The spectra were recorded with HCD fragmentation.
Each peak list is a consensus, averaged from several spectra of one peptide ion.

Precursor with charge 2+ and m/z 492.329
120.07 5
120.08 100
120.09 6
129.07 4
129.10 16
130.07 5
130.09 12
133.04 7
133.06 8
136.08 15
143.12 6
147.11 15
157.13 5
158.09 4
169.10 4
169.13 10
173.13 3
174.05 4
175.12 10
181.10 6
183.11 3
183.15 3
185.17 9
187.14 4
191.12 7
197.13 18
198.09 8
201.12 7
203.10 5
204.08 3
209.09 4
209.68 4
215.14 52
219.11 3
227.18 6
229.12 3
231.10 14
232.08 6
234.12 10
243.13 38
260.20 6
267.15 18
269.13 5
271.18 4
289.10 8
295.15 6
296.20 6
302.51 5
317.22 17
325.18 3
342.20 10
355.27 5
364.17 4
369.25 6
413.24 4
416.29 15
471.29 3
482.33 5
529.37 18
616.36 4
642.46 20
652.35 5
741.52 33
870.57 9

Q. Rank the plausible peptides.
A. LEVILVGIK [0.99]

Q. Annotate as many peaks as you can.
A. 147.11 is y1 +K, 260.20 is y2 +I, 317.22 is y3 +G, 416.29 is y4 +V, 529.37 is y5 +L, 642.46 is y6 +I, 741.52 is y7 +V, 870.57 is y8 +E, 243.13 is b2 +LE, 342.20 is b3 +V, 129.10 is y1-H2O, 130.09 is y1-NH3, 215.14 is a2